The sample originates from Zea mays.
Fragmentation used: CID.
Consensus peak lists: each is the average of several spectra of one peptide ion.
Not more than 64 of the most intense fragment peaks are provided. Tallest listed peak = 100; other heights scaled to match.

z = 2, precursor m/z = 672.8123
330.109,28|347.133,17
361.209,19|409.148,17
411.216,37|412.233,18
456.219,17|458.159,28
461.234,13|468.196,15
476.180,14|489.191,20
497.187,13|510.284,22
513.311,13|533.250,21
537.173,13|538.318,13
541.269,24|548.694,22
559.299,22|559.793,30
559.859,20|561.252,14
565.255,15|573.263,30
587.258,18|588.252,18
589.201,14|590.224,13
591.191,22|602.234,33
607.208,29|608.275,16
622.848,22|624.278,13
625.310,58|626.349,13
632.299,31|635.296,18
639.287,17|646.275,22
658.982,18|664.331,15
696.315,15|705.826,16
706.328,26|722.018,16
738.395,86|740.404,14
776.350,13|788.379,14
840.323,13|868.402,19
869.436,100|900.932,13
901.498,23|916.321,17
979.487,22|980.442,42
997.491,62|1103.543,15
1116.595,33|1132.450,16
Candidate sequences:
  EAM(ox)QMIDVYTK 99%
PTMs: oxidation on M3
Molecular formula: C57H93N13O20S2
Calculated monoisotopic mass: 1343.6101 Da
Share of listed intensity explained: 39%
Peak annotations: y7 = 869.436; y6 = 738.395; y8 = 997.491; y5 = 625.310; y8-NH3 = 980.442; y3 = 411.216; b5 = 607.208; b3-H2O = 330.109; b4-H2O = 458.159; y8-H2O = 979.487; y4 = 510.284; int(AM(ox)Q) = 347.133; y10 2+ = 608.275; b4 = 476.180; b5-H2O = 589.201